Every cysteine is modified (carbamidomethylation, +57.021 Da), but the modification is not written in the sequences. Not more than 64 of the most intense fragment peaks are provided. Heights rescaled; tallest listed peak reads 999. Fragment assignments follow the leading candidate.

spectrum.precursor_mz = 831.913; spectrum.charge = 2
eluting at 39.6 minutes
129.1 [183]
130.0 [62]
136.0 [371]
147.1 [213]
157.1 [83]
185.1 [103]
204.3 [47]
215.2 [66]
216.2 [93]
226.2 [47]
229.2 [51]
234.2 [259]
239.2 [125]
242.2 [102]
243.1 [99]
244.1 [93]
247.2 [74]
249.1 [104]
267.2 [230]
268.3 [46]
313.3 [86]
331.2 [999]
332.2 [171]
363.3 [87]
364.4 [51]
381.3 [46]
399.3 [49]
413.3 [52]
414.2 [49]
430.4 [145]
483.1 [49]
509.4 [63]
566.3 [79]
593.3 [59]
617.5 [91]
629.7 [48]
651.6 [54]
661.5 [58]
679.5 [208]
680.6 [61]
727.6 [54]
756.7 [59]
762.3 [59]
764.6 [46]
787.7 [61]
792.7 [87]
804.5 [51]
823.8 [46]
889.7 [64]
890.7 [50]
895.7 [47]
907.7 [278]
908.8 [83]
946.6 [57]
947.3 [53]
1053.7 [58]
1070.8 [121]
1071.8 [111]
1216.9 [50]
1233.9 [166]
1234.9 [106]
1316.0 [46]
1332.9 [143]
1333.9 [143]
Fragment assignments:
147.1 → y1+
234.2 → y2+
331.2 → y3+
430.4 → y4+
593.3 → y5+
756.7 → y6+
267.2 → b2+
381.3 → b3+
509.4 → b4+
566.3 → b5+
679.5 → b6+
792.7 → b7+
907.7 → b8+
1070.8 → b9+
1233.9 → b10+
617.5 → b10++
1332.9 → b11+
216.2 → y2-H2O+
313.3 → y3-H2O+
413.3 → y4-NH3+
249.1 → b2-H2O+
363.3 → b3-H2O+
661.5 → b6-H2O+
889.7 → b8-H2O+
1053.7 → b9-NH3+
239.2 → a2+
651.6 → a6+
764.6 → a7+
136.0 → imm(Y)
680.6 → b6+ M+1
908.8 → b8+ M+1
1234.9 → b10+ M+1
1333.9 → b11+ M+1
Proposed peptide: HENQGILDYYVPSK
Reliability: high, 99%
Formula: C75H111N19O24 | Calculated mass: 1661.8049 Da | Explained intensity: 69% | Bonds covered: 12 of 13

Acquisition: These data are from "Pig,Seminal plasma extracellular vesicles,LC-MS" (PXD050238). Sample species: Sus scrofa domesticus. Proteomics of seminal plasma extracellular vesicles from boars with extremely high or low sperm motility, to find protein biomarkers related to sperm motility. Twelve boars were studied, six per motility group. Extracellular vesicles isolated from seminal plasma by differential ultracentrifugation and 0.22 µm filtration; lysed in 8 M urea, reduced, alkylated, trypsin-digested by FASP; C18 nano-LC with 12-step separation on Orbitrap Fusion, data-dependent MS/MS. Conditions of this sample: strain: Yorkshire; material: seminal plasma extracellular vesicles; extract: ultracentrifugation-isolated vesicles, urea lysis, FASP trypsin digest. Proteolysis was carried out with trypsin. Acquisition details: instrument Orbitrap Fusion, fragmentation HCD. Fragment masses are of low resolution, good to about 0.5 m/z.